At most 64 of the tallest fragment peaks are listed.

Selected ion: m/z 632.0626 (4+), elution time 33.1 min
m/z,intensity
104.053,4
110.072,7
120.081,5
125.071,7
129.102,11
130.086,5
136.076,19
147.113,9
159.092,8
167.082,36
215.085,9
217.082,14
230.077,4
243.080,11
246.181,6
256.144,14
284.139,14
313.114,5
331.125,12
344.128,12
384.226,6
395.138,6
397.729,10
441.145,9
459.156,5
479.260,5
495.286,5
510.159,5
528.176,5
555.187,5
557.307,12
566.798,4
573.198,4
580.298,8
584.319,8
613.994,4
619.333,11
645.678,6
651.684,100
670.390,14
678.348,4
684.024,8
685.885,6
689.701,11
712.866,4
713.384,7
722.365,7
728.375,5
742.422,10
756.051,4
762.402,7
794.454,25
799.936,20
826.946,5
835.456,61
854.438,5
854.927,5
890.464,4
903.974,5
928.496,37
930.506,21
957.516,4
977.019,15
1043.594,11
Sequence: (-17.03)-QMTDNPWADIERKYPINSHVK, probability 99%
Modifications: cyclisation to pyroglutamate on the N-terminus | Precursor error: +1.7 ppm | Matched intensity: 72% | Bonds covered: 14 of 20 | Source protein: 30S ribosomal protein S1 (Amuc_0247, B2UME1) | Location: 255-275 | Organism: Akkermansia muciniphila | Residues whose order the peaks leave open: Q1-M2, E11-K13, P15-I16, N17-H19
Ion assignments: 104.053 imm M, 110.072 imm H, 129.102 y1-H2O+, 130.086 y1-NH3+, 136.076 imm Y, 147.113 y1+, 159.092 imm W, 215.085 a2+, 217.082 internal-TD, 230.077 internal-DN, 243.080 b2+, 246.181 y2+, 256.144 internal-PW-CO, 284.139 internal-PW, 313.114 internal-TDN-H2O, 331.125 internal-TDN, 344.128 b3+, 397.729 y7++, 441.145 b4-H2O+, 459.156 b4+, 479.260 y8++, 495.286 y12+++, 555.187 b5-H2O+, 557.307 y14+++, 573.198 b5+, 584.319 y5+, 619.333 y15+++, 651.684 y16+++, 685.885 y11++, 689.701 y17+++, 742.422 y12++, 794.454 y7+, 799.936 y13++, 826.946 y14-NH3++, 835.456 y14++, 928.496 y15++, 957.516 y8+, 977.019 y16++

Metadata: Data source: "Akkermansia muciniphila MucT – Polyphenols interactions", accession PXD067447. The biological material was derived from Akkermansia muciniphila ATCC BAA-835. The sample: strain: MucT (ATCC BAA-835); material: cells; medium: basal medium; treatment: vehicle control; time: 12 h. Digestion: trypsin. Which instrument and fragmentation? Orbitrap Exploris 480 and HCD.